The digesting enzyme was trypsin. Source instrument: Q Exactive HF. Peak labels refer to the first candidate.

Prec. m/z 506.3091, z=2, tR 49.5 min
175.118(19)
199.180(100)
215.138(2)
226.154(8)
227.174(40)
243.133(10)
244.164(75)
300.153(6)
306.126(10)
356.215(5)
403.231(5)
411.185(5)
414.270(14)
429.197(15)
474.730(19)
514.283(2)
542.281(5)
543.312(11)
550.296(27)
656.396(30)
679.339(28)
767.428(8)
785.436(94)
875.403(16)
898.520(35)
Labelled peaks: y2+ 244.164 | y4+ 414.270 | y5+ 543.312 | y6+ 656.396 | y7+ 785.436 | y8+ 898.520 | b2+ 227.174 | b3+ 356.215 | y2-H2O+ 226.154 | y7-H2O+ 767.428 | a2+ 199.180 | internal-LE-CO 215.138 | internal-LE 243.133 | internal-IEG 300.153 | internal-EIEG 429.197
Match: ILEIEGLPK - near certain
Modifications: none
Molecular formula: C47H82N10O14
Calculated monoisotopic mass: 1010.6012 Da
Mass error: +2.4 ppm
Bonds covered: 6 of 8
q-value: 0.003
Order not fixed by the main ion series: G6-L7, P8-K9